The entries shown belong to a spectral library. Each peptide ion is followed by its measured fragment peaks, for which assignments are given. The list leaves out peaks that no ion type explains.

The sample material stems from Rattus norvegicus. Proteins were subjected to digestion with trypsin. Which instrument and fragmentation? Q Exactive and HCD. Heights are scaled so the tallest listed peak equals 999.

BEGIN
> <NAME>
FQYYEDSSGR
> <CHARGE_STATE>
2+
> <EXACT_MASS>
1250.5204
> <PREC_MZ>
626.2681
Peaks
158.093:39 <y1-NH3>
175.119:128 <y1>
248.140:27 <a2>
259.108:246 <b2-NH3>
276.133:535 <b2>
299.141:59 <int. YY-CO>
327.134:29 <int. YY>
406.204:282 <y4>
439.196:72 <b3>
521.231:154 <y5>
650.274:267 <y6>
813.336:424 <y7>
958.385:32 <y8-H2O>
976.399:999 <y8>
1087.435:137 <y9-NH3>
END
Conf.: 99%

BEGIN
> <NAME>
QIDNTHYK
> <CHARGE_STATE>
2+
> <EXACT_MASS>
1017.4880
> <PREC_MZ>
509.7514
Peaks
147.113:999 <y1>
214.155:151 <a2>
225.124:63 <b2-NH3>
310.177:171 <y2>
447.234:68 <y3>
468.183:57 <int. DNTH>
500.747:60 <parent-H2O++>
501.243:63 <parent-NH3++>
548.288:46 <y4>
662.328:61 <y5>
691.312:45 <b6-H2O>
759.337:44 <y6-H2O>
760.330:49 <y6-NH3>
777.347:232 <y6>
890.438:50 <y7>
END
Conf.: 99%

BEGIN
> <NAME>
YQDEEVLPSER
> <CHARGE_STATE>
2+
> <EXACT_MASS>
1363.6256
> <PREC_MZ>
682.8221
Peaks
175.119:313 <y1>
201.123:58 <int. EV-CO>
229.118:61 <int. EV>
244.094:114 <int. QD>
275.101:221 <b2-NH3>
292.130:317 <b2>
374.117:99 <int. DEE>
407.157:114 <b3>
471.217:110 <y4-NH3>
488.247:800 <y4>
601.333:370 <y5>
700.397:341 <y6>
829.443:333 <y7>
940.477:68 <y8-H2O>
958.477:303 <y8>
1073.510:999 <y9>
1184.546:142 <y10-NH3>
END
Conf.: 99%